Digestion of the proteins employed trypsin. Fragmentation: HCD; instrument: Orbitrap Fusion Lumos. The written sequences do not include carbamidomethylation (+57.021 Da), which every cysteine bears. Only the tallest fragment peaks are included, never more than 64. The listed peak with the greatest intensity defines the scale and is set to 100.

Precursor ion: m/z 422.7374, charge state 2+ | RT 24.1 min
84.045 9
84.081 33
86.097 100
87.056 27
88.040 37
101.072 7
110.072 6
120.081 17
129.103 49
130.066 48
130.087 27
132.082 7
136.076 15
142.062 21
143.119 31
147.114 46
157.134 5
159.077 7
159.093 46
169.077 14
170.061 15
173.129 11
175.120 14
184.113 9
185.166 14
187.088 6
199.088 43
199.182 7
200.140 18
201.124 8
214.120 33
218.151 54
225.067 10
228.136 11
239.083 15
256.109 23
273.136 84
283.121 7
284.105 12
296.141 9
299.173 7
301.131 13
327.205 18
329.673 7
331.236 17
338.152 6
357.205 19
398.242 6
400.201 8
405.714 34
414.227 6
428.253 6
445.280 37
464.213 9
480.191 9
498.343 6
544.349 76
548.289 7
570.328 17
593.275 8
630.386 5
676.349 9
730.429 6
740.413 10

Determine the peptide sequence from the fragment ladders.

Precursor neutral mass is 843.460 Da (m/z 422.7374, charge state 2+).

The y-ion series, read from the C-terminus, with a start of 19.018 (water plus a proton):
y1 147.114: +128.096 = K
y2 218.151: +71.037 = A
y3 331.236: +113.085 = L/I
y4 445.280: +114.044 = N
y5 544.349: +99.069 = V
y6 730.429: +186.080 = W
Last y -> MH+ (whole peptide): 114.04 = N

b ladder (N-terminus first), start = proton (1.007):
b2 301.131: +300.124 = possibly H + Y, or N + W
b3 400.201: +99.070 = V

Match: NWVNIAK, calculated mass 843.460 Da. The steps do not tell L from I, so the letters chosen there are not shown by the ladders.

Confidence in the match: very strong, 99%
Peak identities: 147.114 [y1 +K]; 218.151 [y2 +A]; 331.236 [y3 +I]; 445.280 [y4 +N]; 544.349 [y5 +V]; 730.429 [y6 +W]; 301.131 [b2 +NW]; 400.201 [b3 +V]; 129.103 [y1-H2O]; 130.087 [y1-NH3]; 200.140 [y2-H2O]; 201.124 [y2-NH3]; 428.253 [y4-NH3]; 357.205 [y6-NH3++]; 283.121 [b2-H2O]; 284.105 [b2-NH3]; 87.056 [a1]; 273.136 [a2]; 414.227 [precursor-NH3++]; 214.120 [int. VN]; 228.136 [int. NI]; 299.173 [int. NIA]; 327.205 [int. VNI]; 398.242 [int. VNIA]; 84.081 [Imm-K-NH3]; 86.097 [Imm-L/I]; 159.093 [Imm-W]